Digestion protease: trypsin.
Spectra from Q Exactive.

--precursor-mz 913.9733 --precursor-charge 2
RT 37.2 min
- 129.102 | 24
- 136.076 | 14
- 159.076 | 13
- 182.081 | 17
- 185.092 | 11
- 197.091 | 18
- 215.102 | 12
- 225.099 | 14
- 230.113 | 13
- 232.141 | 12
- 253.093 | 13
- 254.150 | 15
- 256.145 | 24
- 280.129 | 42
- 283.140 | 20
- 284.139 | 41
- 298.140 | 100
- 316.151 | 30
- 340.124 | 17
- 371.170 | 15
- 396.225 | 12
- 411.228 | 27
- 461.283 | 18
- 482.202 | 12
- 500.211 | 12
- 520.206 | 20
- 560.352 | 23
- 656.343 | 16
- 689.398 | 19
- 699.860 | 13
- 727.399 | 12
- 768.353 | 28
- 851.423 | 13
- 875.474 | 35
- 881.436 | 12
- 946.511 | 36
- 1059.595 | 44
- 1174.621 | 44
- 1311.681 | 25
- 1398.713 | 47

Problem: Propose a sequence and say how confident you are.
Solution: [+42.0106]-ATTISHDLAWEVTKGR 99%

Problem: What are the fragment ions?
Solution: 232.14 is y2+; 461.28 is y4+; 560.35 is y5+; 689.40 is y6+; 875.47 is y7+; 946.51 is y8+; 1059.60 is y9+; 1174.62 is y10+; 1311.68 is y11+; 656.34 is y11++; 1398.71 is y12+; 699.86 is y12++; 215.10 is b2+; 316.15 is b3+; 768.35 is b7+; 881.44 is b8+; 197.09 is b2-H2O+; 298.14 is b3-H2O+; 411.23 is b4-H2O+; 225.10 is int(SH); 253.09 is int(HD); 340.12 is int(SHD)

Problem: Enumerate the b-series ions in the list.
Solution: b2, b3, b7 and b8.